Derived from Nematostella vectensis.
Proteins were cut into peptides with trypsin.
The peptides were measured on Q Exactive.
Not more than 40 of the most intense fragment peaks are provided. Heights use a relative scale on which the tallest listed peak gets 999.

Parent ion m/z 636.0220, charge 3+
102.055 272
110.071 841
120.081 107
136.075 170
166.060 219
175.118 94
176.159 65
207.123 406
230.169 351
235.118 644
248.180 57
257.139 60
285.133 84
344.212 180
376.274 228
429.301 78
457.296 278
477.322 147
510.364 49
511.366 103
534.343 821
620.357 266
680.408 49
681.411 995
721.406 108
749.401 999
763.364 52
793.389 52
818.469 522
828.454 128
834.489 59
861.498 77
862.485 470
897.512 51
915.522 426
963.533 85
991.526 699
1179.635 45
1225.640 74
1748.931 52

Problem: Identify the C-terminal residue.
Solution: That is lysine (K).

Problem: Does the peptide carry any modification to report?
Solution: Yes, this peptide carries a TMT 6/10/11-plex tag on the N-terminus and a TMT 6/10/11-plex tag on K12.

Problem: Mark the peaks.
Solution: y1+ = 376.274; y2+ = 477.322; y3+ = 534.343; y4+ = 681.411; y5+ = 818.469; y6+ = 915.522; b1+ = 344.212; b2+ = 457.296; b3+ = 620.357; b4+ = 749.401; b5+ = 862.485; b6+ = 991.526; b8+ = 1225.640; y6-H2O+ = 897.512; a2+ = 429.301; a4+ = 721.406; a5+ = 834.489; a6+ = 963.533; int PH-CO = 207.123; int PH = 235.118; int HF-CO = 257.139; int HF = 285.133; Imm-E = 102.055; Imm-H = 110.071; Imm-F = 120.081; Imm-Y = 136.075; tag ion = 230.169

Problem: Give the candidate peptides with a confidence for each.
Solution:
1) (+229.16)-NIYEIEPHFGTK(+229.16) (99%)

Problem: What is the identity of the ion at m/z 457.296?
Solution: The ion observed at m/z 457.296 is b2+. It represents the first 2 residues (NI), charge 1+.

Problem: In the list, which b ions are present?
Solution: b1, b2, b3, b4, b5, b6 and b8.

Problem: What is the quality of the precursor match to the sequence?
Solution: By calculation the m/z is 636.0207, which means an error of +2.1 ppm.